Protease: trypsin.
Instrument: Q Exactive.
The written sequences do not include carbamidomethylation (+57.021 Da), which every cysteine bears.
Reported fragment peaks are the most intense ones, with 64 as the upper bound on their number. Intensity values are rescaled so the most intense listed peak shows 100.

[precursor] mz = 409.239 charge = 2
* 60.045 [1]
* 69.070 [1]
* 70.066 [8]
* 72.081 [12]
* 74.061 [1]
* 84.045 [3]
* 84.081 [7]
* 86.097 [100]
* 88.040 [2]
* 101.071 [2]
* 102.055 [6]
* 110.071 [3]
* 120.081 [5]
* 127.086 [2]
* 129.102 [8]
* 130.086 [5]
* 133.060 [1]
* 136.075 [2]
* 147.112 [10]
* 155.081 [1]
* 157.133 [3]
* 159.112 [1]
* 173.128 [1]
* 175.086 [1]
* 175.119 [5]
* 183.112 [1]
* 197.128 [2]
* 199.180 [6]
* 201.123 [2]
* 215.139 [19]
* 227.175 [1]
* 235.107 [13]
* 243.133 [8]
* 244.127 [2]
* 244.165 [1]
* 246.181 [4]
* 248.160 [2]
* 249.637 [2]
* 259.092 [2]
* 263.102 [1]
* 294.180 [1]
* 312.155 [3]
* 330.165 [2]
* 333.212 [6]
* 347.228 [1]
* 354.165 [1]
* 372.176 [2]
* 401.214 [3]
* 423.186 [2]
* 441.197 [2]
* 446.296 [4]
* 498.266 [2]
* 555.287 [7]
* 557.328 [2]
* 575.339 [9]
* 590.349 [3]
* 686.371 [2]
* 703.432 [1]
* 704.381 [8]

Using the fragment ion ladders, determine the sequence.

With m/z 409.239 and charge 2+, the precursor has a neutral mass of 816.463 Da.

Start at 19.018 (water plus a proton) and follow the y series from the C-terminus:
y1 147.112: +128.094 = K
y2 246.181: +99.069 = V
y3 333.212: +87.031 = S
y4 446.296: +113.084 = L/I
y5 575.339: +129.043 = E
y6 704.381: +129.042 = E
Whole peptide (MH+) minus the last y ion: 113.09 = L/I

In the b series, reading runs from the N-terminus and begins at a proton (1.007):
b2 243.133: +242.126 = a gap, perhaps E + L/I, or K + N
b3 372.176: +129.043 = E

The peptide LEELSVK is the match, with a theoretical mass of 816.459 Da. Telling L from I takes more than these masses.

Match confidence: 99%
Marked peaks: imm S 60.045; imm V 72.081; imm E-H2O 84.045; imm K-NH3 84.081; imm L/I 86.097; imm E 102.055; y1-H2O 129.102; y1-NH3 130.086; y1 147.112; internal-LS-CO 173.128; internal-LS-H2O 183.112; internal-LS 201.123; a2 215.139; b2 243.133; y2 246.181; internal-EE 259.092; internal-ELS-H2O 312.155; internal-ELS 330.165; y3 333.212; b3-H2O 354.165; b3 372.176; y4 446.296; y5-H2O 557.328; y5 575.339; y6-H2O 686.371; y6 704.381